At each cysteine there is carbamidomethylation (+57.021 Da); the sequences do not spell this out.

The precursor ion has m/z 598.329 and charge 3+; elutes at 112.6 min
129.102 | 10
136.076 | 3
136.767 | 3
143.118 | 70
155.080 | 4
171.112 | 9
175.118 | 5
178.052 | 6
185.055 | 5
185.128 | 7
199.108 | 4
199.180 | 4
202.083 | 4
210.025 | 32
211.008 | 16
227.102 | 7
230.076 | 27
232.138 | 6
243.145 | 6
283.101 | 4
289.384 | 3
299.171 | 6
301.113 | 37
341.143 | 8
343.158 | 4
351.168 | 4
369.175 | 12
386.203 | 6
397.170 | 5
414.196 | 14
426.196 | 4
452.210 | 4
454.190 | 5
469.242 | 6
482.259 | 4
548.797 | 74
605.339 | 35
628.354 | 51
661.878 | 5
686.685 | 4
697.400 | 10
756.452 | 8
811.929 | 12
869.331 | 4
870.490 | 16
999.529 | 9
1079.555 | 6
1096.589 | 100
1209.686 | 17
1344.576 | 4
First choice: QSGLLPTARPAIYSYR (confidence 0.60)
Observed mass: 1791.965 Da
Matched peaks:
129.102 | 10 [n/a]
136.076 | 3 [Imm-Y]
136.767 | 3 [n/a]
143.118 | 70 [n/a]
155.080 | 4 [n/a]
171.112 | 9 [n/a]
175.118 | 5 [y1]
178.052 | 6 [n/a]
185.055 | 5 [n/a]
185.128 | 7 [n/a]
199.108 | 4 [n/a]
199.180 | 4 [n/a]
202.083 | 4 [n/a]
210.025 | 32 [n/a]
211.008 | 16 [n/a]
227.102 | 7 [n/a]
230.076 | 27 [n/a]
232.138 | 6 [n/a]
243.145 | 6 [n/a]
283.101 | 4 [n/a]
289.384 | 3 [n/a]
299.171 | 6 [n/a]
301.113 | 37 [n/a]
341.143 | 8 [n/a]
343.158 | 4 [n/a]
351.168 | 4 [n/a]
369.175 | 12 [b4-NH3]
386.203 | 6 [b4]
397.170 | 5 [n/a]
414.196 | 14 [n/a]
426.196 | 4 [n/a]
452.210 | 4 [n/a]
454.190 | 5 [n/a]
469.242 | 6 [n/a]
482.259 | 4 [b5-NH3]
548.797 | 74 [y9 2+]
605.339 | 35 [n/a]
628.354 | 51 [n/a]
661.878 | 5 [n/a]
686.685 | 4 [n/a]
697.400 | 10 [n/a]
756.452 | 8 [n/a]
811.929 | 12 [n/a]
869.331 | 4 [n/a]
870.490 | 16 [n/a]
999.529 | 9 [n/a]
1079.555 | 6 [y9-NH3]
1096.589 | 100 [y9]
1209.686 | 17 [n/a]
1344.576 | 4 [n/a]

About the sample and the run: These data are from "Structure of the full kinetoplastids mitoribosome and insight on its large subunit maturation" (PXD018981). The study covers Leishmania tarentolae and Trypanosoma cruzi cruzi. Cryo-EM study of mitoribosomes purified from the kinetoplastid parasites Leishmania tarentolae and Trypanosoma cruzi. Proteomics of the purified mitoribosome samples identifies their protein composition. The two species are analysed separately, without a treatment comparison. The peptides come from proteins digested with trypsin. Source instrument: Q Exactive.